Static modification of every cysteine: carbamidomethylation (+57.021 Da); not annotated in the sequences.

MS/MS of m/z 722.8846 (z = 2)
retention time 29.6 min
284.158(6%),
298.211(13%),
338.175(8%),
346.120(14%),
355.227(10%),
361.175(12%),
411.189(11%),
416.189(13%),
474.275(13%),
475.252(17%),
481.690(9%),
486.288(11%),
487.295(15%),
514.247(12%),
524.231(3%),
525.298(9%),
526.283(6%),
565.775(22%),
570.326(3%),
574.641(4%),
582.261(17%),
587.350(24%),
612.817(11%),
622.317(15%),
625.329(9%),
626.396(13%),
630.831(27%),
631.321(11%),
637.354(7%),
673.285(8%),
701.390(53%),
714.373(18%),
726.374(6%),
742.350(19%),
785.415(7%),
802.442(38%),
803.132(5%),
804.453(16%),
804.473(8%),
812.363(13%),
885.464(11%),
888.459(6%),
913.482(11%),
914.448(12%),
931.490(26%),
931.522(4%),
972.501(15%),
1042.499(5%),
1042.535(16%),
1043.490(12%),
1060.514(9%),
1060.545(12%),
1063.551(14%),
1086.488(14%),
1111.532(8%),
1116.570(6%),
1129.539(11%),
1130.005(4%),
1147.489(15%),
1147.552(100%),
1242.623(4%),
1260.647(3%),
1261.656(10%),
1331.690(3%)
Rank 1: LAISEETNLLEGR (confident, 99%)
Modifications: none
Elemental formula: C61H105N17O23
Precursor neutral mass: 1443.755 Da
Stretches of unproven order: L10-R13
Identified fragments:
ion	m/z
b3	298.21
y4	474.28
y10-NH3++	565.78
y5-NH3	570.33
y5	587.35
y11-NH3++	622.32
b6-H2O	625.33
y11++	630.83
y6	701.39
precursor-NH3++	714.37
b7-H2O	726.37
y7-NH3	785.42
y7	802.44
y8-H2O	913.48
y8-NH3	914.45
y8	931.49
y9-H2O	1042.50
y9-NH3	1043.49
y9	1060.51
y10-H2O	1129.54
y10	1147.55
y11-H2O	1242.62
y11	1260.65
y12	1331.69

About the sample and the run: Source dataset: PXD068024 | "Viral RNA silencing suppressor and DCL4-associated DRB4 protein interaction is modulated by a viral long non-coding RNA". The sample was taken from Nicotiana benthamiana. Sample details: material: leaf; treatment: TurboID-EYFP-p14 (bait); extract: streptavidin enrichment of biotinylated proteins; dose: 200 µM biotin; time: 40 h post-infiltration plus 6 h biotin; method: timsTOF Pro 2, DDA. Digestion of the proteins employed trypsin.